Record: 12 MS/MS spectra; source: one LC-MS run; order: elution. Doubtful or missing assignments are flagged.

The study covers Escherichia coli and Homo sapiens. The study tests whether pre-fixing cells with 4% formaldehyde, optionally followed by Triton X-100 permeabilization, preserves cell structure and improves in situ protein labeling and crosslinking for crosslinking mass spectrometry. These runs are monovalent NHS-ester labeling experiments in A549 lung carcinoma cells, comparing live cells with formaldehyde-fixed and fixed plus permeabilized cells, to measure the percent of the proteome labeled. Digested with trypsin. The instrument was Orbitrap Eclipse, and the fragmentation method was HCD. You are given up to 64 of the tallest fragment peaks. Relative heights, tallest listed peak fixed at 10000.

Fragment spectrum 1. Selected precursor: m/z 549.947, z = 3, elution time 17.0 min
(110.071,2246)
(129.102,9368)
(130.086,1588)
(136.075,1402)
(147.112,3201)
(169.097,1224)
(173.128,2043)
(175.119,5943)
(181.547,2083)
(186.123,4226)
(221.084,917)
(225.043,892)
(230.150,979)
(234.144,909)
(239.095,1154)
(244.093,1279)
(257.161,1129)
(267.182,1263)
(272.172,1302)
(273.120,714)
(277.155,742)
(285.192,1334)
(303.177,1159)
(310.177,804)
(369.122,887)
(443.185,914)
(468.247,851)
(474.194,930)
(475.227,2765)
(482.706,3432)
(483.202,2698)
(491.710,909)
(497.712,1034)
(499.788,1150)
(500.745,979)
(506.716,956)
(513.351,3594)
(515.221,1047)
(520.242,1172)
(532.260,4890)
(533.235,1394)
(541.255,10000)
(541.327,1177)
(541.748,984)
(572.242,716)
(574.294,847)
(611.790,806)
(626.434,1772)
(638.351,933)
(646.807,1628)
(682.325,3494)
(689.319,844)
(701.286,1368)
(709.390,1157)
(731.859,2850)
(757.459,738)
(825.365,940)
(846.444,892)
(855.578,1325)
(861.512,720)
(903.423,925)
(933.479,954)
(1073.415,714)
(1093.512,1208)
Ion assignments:
m/z 147.112: y1
m/z 310.177: y2
m/z 468.247: y4
m/z 638.351: y6
m/z 709.390: y7
m/z 846.444: y8
m/z 933.479: y9
m/z 1093.512: y10
m/z 646.807: y12++
m/z 682.325: y13++
m/z 731.859: y14++
m/z 186.123: b2
m/z 285.192: b3
m/z 129.102: y1-H2O
m/z 130.086: y1-NH3
m/z 169.097: b2-NH3
m/z 267.182: b3-H2O
m/z 532.260: b11-H2O++
m/z 110.071: imm. H
m/z 136.075: imm. Y
Potential peptides:
1. GKVAAQC(cam)SHAAVSAYK (0.99)
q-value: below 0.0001; Residues the ladder does not order: G1-K2, A5-Q6, A11-V12, S13-A14

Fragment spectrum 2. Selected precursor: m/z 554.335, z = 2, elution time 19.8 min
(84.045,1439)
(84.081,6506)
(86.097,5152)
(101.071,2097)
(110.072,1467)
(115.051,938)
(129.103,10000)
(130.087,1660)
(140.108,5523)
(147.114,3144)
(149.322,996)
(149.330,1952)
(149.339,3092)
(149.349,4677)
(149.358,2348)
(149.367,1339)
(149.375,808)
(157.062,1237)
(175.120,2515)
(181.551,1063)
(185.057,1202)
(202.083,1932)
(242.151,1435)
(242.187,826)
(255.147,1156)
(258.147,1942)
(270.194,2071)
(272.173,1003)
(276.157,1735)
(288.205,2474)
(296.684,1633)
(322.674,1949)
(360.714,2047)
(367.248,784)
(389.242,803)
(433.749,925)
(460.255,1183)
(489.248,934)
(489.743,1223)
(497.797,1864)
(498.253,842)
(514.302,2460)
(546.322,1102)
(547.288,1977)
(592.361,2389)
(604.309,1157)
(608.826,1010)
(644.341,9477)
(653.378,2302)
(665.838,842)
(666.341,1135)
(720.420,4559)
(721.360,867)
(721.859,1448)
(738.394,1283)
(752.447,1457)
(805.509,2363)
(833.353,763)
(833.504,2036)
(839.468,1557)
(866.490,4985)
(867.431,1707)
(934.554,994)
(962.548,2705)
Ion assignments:
m/z 175.120: y1
m/z 288.205: y2
m/z 653.378: y5
m/z 752.447: y6
m/z 866.490: y7
m/z 433.749: y7++
m/z 497.797: y8++
m/z 242.187: b2
m/z 84.045: imm. E-H2O
m/z 84.081: imm. K-NH3
m/z 86.097: imm. L/I
m/z 110.072: imm. H
Potential peptides:
1. IKNVVHELR (0.98)
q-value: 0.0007; Residues the ladder does not order: V5-E7
Further peaks fit a co-eluting peptide: RLPPQQIEK (2+), giving y1 147.114, b2 270.194, y2 276.157, b3 367.248, y3 389.242, b5 592.361, b6 720.420, b7 833.504, y7 839.468, b8 962.548

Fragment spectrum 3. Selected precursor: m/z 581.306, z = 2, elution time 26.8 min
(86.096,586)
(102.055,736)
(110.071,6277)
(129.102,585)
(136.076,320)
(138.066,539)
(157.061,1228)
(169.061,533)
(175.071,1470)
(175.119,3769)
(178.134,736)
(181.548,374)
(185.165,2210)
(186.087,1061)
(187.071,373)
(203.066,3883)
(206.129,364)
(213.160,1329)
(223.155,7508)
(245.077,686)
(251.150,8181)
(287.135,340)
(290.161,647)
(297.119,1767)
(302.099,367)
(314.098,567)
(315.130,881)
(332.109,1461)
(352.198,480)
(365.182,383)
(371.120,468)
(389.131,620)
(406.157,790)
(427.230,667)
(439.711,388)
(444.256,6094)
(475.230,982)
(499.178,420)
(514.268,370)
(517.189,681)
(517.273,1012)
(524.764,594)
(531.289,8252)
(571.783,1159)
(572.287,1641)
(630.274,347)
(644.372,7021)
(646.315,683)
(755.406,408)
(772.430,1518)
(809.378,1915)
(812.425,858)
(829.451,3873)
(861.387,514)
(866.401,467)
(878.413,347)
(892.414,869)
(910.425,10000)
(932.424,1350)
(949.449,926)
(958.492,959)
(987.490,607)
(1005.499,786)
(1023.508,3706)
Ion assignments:
m/z 175.119: y1
m/z 878.413: y7
m/z 439.711: y7++
m/z 949.449: y8
m/z 475.230: y8++
m/z 524.764: y9++
m/z 213.160: b2
m/z 987.490: b9
m/z 514.268: y4-NH3
m/z 861.387: y7-NH3
m/z 932.424: y8-NH3
m/z 185.165: a2
m/z 86.096: imm. L/I
m/z 102.055: imm. E
Potential peptides:
1. LVASMEEARR (0.90)
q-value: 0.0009; Residues the ladder does not order: S4-R9
Further peaks fit a co-eluting peptide: SDEGQLSPATR (2+), giving b2 203.066, b3 332.109, b4 389.131, y4 444.256, b5 517.189, y5 531.289, b6 630.274, y6 644.372, y7 772.430, y8 829.451, y9 958.492

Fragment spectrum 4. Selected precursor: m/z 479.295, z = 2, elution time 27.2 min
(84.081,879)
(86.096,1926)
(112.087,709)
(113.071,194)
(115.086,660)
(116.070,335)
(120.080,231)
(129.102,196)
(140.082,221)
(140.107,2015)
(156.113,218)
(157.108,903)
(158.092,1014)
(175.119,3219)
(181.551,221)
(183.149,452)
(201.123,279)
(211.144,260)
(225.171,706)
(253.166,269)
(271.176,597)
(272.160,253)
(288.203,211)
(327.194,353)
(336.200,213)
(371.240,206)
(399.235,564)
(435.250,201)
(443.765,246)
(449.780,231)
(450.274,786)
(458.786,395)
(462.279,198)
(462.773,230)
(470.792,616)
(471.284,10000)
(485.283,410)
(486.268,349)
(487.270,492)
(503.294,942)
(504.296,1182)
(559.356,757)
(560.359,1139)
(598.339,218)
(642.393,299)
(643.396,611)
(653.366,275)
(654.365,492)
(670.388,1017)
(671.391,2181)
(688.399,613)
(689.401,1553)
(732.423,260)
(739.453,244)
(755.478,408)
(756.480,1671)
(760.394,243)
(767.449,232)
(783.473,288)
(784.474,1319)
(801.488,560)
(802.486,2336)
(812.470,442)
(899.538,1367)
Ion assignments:
m/z 175.119: y1
m/z 288.203: y2
m/z 559.356: y5
m/z 688.399: y6
m/z 399.235: b3
m/z 486.268: b4
m/z 670.388: b6
m/z 783.473: b7
m/z 157.108: y1-H2O
m/z 158.092: y1-NH3
m/z 271.176: y2-NH3
m/z 253.166: b2-NH3
m/z 653.366: b6-NH3
m/z 371.240: a3
m/z 642.393: a6
m/z 755.478: a7
m/z 272.160: int(SLA)
m/z 86.096: imm. L/I
m/z 112.087: imm. R-NH3
Potential peptides:
1. LRESLALR (0.95)
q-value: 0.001; Residues the ladder does not order: L1-R2, L5-A6

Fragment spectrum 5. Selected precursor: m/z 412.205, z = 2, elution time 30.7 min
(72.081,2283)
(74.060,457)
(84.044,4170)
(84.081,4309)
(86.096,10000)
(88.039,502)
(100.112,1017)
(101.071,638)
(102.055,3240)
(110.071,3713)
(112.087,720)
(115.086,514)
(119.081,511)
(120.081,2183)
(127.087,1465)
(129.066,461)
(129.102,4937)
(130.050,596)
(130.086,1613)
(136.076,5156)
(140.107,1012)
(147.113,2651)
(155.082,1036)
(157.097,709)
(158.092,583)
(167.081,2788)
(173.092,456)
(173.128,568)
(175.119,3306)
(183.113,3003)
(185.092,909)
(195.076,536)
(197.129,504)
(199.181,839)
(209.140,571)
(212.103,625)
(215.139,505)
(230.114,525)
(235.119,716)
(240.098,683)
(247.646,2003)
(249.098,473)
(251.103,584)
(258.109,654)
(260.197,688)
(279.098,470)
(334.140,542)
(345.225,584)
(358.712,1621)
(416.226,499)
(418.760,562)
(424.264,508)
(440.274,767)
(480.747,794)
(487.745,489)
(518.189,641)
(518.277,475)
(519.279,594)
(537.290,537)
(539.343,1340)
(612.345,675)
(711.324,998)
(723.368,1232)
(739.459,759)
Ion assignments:
m/z 175.119: y1
m/z 158.092: y1-NH3
m/z 74.060: a1
m/z 84.044: imm. Q-NH3
m/z 101.071: imm. Q
m/z 112.087: imm. R-NH3
m/z 136.076: imm. Y
Potential peptides:
1. TYQQAGR (0.35)

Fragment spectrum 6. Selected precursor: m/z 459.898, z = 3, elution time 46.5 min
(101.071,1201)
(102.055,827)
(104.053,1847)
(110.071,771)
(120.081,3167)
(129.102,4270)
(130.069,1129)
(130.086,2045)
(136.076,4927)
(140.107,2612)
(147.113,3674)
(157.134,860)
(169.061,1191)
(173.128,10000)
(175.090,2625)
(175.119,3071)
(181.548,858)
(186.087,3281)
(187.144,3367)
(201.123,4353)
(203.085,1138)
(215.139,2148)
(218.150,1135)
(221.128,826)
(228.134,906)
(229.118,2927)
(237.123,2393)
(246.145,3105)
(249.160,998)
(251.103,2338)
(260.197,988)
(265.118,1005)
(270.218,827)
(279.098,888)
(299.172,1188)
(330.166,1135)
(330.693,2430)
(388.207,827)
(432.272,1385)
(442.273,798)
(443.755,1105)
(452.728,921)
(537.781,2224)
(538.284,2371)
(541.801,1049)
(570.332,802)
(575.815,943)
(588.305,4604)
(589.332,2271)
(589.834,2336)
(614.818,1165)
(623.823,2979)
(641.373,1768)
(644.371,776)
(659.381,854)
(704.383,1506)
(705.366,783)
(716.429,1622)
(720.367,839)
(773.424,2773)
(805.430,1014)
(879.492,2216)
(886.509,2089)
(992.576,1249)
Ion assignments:
m/z 175.119: y1
m/z 330.693: y5++
m/z 388.207: y6++
m/z 452.728: y7++
m/z 537.781: y9++
m/z 588.305: y10++
m/z 623.823: y11++
m/z 203.085: b2
m/z 614.818: y11-H2O++
m/z 175.090: a2
m/z 102.055: imm. E
m/z 104.053: imm. M
m/z 538.284: y9++ isotope
Potential peptides:
1. MATGIEDSELRR (0.99)
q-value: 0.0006; Residues the ladder does not order: G4-I5, S8-R11

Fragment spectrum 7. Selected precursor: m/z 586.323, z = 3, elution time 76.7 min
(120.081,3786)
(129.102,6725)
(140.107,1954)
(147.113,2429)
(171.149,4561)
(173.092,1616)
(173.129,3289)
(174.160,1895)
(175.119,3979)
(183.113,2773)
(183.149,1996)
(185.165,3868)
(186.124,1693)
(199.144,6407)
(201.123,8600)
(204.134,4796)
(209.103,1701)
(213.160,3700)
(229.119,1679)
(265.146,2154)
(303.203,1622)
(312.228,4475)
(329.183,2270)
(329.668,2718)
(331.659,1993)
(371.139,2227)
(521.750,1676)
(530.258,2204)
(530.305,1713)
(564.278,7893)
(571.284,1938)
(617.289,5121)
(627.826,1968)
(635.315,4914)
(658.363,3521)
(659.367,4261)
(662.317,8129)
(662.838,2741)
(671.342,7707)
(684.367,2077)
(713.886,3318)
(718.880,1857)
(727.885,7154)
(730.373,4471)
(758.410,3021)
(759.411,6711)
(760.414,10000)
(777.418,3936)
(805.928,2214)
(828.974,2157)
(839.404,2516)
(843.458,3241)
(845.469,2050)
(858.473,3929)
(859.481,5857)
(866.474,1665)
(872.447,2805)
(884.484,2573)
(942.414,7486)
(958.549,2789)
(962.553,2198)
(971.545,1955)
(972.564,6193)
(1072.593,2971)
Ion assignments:
m/z 147.113: y1
m/z 204.134: y2
m/z 303.203: y3
m/z 265.146: b4++
m/z 329.668: b5++
m/z 521.750: b9++
m/z 571.284: b10++
m/z 627.826: b11++
m/z 671.342: b12++
m/z 727.885: b13++
m/z 777.418: b14++
m/z 805.928: b15++
m/z 129.102: y1-H2O
m/z 186.124: y2-H2O
m/z 839.404: b7-NH3
m/z 718.880: b13-H2O++
Potential peptides:
1. TRRDEPTGEVLSLVGK (0.99)
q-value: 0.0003; Residues the ladder does not order: T1-D4, P6-E9
Further peaks fit a co-eluting peptide: VVLVTGAGAGLGR (2+), giving y1 175.119, b2 199.144, b3 312.228, y6 530.305, y8 658.363, y9 759.411

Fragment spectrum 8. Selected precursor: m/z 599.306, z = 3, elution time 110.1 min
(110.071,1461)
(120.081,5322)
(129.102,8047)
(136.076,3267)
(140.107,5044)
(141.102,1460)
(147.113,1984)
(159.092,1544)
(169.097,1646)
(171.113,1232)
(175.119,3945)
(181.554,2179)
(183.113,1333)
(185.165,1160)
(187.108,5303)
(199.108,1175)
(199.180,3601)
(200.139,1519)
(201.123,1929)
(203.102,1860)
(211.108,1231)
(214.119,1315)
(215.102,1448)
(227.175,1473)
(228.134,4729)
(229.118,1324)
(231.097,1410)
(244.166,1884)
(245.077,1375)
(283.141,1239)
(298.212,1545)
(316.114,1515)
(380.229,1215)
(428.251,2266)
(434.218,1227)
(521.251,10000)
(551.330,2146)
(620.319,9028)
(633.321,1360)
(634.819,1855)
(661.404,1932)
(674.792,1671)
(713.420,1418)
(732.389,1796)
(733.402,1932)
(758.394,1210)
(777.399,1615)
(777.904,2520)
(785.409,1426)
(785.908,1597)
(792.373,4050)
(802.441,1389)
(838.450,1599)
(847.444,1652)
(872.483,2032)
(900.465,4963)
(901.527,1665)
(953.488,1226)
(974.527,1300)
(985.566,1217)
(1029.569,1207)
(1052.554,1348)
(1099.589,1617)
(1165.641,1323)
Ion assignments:
m/z 175.119: y1
m/z 434.218: y3
m/z 521.251: y4
m/z 620.319: y5
m/z 733.402: y6
m/z 847.444: y7
m/z 228.134: b2
m/z 211.108: b2-NH3
m/z 200.139: a2
m/z 428.251: int(TNIV)
m/z 120.081: imm. F
Potential peptides:
1. LNFSTPTSTNIVSVC(cam)R (0.90)
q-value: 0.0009; Residues the ladder does not order: L1-N2, F3-T9, V14-C15

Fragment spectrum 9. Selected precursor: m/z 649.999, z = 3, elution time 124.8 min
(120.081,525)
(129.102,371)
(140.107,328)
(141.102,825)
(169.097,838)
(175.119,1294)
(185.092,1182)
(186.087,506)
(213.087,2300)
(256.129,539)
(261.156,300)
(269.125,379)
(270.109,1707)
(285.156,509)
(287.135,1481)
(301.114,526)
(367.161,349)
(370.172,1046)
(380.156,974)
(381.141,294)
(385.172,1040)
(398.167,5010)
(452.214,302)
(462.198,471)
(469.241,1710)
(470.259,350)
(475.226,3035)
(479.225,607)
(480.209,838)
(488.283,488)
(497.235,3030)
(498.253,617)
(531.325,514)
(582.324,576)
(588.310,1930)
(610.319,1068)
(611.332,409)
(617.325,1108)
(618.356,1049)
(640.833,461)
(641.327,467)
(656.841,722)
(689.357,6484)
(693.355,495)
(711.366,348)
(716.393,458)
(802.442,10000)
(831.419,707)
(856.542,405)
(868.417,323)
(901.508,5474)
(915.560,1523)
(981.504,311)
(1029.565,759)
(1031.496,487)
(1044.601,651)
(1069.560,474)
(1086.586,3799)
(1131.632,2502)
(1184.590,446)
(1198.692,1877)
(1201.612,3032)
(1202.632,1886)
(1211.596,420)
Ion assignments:
m/z 175.119: y1
m/z 488.283: y4
m/z 617.325: y5
m/z 716.393: y6
m/z 831.419: y7
m/z 1031.496: y9
m/z 120.081: imm. F
Potential peptides:
1. MKLQPFATEADVEEALR (0.90)
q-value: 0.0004; Residues the ladder does not order: M1-T8, E9-A10, E14-L16

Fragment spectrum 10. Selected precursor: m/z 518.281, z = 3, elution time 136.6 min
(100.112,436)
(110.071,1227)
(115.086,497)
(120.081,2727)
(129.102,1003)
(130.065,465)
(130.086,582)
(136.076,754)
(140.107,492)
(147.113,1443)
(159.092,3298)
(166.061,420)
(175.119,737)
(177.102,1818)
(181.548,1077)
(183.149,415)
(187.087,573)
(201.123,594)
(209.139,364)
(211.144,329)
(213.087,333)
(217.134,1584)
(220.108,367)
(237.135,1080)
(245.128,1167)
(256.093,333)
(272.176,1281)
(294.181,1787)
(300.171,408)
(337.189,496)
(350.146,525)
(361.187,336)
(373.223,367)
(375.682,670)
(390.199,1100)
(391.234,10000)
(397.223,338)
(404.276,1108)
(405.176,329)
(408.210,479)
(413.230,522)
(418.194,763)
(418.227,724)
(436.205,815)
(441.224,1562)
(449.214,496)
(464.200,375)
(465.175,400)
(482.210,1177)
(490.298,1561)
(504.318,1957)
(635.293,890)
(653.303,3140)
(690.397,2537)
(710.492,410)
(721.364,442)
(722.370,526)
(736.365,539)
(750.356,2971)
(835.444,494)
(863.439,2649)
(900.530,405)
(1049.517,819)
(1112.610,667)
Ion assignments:
m/z 147.113: y1
m/z 294.181: y2
m/z 391.234: y3
m/z 504.318: y4
m/z 690.397: y5
m/z 900.530: y7
m/z 1112.610: y9
m/z 441.224: b4
m/z 653.303: b6
m/z 750.356: b7
m/z 375.682: b7++
m/z 863.439: b8
m/z 1049.517: b9
m/z 129.102: y1-H2O
m/z 130.086: y1-NH3
m/z 373.223: y3-H2O
m/z 337.189: y5-NH3++
m/z 187.087: b2-H2O
m/z 635.293: b6-H2O
m/z 177.102: a2
m/z 413.230: a4
m/z 835.444: a8
m/z 183.149: int(PL-CO)
m/z 209.139: int(VH-CO)
m/z 211.144: int(PL)
m/z 213.087: int(PD)
m/z 217.134: int(PF-CO)
m/z 237.135: int(VH)
m/z 245.128: int(PF)
m/z 272.176: int(LW-CO)
m/z 300.171: int(LW)
m/z 350.146: int(HPD)
m/z 397.223: int(PLW)
m/z 449.214: int(VHPD)
m/z 110.071: imm. H
m/z 120.081: imm. F
m/z 159.092: imm. W
Potential peptides:
1. GFVHPDPLWIPFK (0.99)
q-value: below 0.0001; Residues the ladder does not order: G1-H4, P5-D6

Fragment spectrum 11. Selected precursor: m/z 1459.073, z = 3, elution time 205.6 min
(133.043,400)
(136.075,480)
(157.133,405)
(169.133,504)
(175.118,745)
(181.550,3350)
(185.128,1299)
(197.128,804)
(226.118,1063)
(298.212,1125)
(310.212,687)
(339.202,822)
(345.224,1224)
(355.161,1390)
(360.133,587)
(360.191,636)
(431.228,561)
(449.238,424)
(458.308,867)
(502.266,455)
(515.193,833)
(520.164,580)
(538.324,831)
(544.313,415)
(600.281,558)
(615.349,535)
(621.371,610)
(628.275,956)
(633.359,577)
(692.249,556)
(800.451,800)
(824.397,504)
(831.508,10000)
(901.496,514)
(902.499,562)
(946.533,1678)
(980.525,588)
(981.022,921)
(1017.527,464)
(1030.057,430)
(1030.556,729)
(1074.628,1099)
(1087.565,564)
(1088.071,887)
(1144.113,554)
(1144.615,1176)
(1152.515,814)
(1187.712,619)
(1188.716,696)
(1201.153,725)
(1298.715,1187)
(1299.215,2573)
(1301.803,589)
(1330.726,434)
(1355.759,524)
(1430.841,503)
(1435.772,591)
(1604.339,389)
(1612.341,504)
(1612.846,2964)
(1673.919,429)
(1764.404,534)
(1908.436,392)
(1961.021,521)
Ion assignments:
m/z 175.118: y1
m/z 345.224: y3
m/z 458.308: y4
m/z 621.371: y5
m/z 831.508: y7
m/z 946.533: y8
m/z 1074.628: y9
m/z 1187.712: y10
m/z 980.525: y17++
m/z 1030.057: y18++
m/z 1087.565: y19++
m/z 1144.113: y20++
m/z 1298.715: y23++
m/z 1612.341: y28++
m/z 185.128: b2
m/z 298.212: b3
m/z 633.359: b6
m/z 1152.515: b11
m/z 544.313: b5-H2O
m/z 615.349: b6-H2O
m/z 157.133: a2
m/z 169.133: int(PV-CO)
m/z 197.128: int(PV)
m/z 226.118: int(PQ)
m/z 310.212: int(LPV)
m/z 355.161: int(PQE)
m/z 360.133: int(GGMN)
m/z 449.238: int(ALYT)
m/z 515.193: int(PQEC(cam))
m/z 538.324: int(PVILD)
m/z 628.275: int(PQEC(cam)L)
m/z 133.043: imm. C(cam)
m/z 136.075: imm. Y
m/z 981.022: y17++ isotope
m/z 1030.556: y18++ isotope
m/z 1088.071: y19++ isotope
m/z 1144.615: y20++ isotope
m/z 1188.716: y10 isotope
m/z 1299.215: y23++ isotope
Potential peptides:
1. LALYTAC(cam)GGMNPQEC(cam)LPVILDVGTENEELLKDPLYIGLR (0.90)
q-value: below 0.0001; Residues the ladder does not order: L1-A2, Y4-A6, C7-N11, P12-L16, P17-I19, G23-L29, P33-L34, G37-L38

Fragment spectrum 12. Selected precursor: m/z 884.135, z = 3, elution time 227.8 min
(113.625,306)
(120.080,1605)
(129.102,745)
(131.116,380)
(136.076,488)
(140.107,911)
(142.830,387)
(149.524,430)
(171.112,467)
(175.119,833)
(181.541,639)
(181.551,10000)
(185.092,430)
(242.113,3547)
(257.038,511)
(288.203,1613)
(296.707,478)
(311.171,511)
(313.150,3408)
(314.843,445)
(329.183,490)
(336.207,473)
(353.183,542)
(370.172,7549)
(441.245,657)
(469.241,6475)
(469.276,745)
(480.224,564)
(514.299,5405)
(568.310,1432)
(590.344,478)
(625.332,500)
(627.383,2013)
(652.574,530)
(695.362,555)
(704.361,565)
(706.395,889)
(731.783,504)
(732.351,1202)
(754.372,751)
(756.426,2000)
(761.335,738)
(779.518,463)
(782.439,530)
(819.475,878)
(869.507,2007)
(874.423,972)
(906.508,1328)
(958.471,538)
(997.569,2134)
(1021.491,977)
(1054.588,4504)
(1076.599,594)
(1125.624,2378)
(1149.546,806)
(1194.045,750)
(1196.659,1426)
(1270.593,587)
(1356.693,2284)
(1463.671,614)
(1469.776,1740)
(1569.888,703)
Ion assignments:
m/z 175.119: y1
m/z 288.203: y2
m/z 514.299: y4
m/z 627.383: y5
m/z 756.426: y6
m/z 869.507: y7
m/z 997.569: y9
m/z 1054.588: y10
m/z 1125.624: y11
m/z 1196.659: y12
m/z 1356.693: y13
m/z 1469.776: y14
m/z 242.113: b2
m/z 313.150: b3
m/z 370.172: b4
m/z 469.241: b5
m/z 568.310: b6
m/z 625.332: b7
m/z 754.372: b8
m/z 441.245: a5
m/z 311.171: int(VTQ-H2O)
m/z 329.183: int(VTQ)
Potential peptides:
1. (ac)-AQAGVVGEVTQVLC(cam)AAGGALELPELR (0.99)
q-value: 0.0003; Residues the ladder does not order: A1-Q2, V9-V12, G18-A19, P23-E24